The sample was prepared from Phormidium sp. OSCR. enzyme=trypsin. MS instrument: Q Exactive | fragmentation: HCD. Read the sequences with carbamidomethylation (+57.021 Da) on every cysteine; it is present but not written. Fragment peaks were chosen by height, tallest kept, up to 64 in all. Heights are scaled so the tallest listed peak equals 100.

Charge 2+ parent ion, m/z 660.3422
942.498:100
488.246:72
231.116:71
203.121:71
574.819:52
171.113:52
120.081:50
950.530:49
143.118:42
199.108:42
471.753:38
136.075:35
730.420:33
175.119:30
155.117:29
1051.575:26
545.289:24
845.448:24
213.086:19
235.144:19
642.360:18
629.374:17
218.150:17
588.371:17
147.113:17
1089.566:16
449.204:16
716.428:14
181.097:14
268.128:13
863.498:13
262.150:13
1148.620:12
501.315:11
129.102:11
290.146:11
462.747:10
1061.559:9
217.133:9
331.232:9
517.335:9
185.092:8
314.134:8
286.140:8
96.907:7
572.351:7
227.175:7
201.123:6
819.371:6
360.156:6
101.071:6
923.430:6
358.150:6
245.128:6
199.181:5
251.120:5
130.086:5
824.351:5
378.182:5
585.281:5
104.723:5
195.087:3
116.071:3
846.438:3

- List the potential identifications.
  VMFPDTGAAALAR [high, 99%]

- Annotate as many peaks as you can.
  120.08 is immonium F; 175.12 is y1; 203.12 is a2; 231.12 is b2; 314.13 is int(PDT); 360.16 is int(FPD); 378.18 is b3; 462.75 is y10-H2O^2+; 471.75 is y10^2+; 501.32 is y5; 545.29 is y11^2+; 572.35 is y6; 629.37 is y7; 730.42 is y8; 819.37 is b8; 845.45 is y9; 942.50 is y10; 1089.57 is y11
Probably mixed in: GIPTSFQASVLAK (2+, m/z 659.87): 147.11 is y1; 171.11 is b2; 218.15 is y2; 331.23 is y3; 517.34 is y5; 588.37 is y6; 716.43 is y7; 863.50 is y8; 950.53 is y9; 1051.58 is y10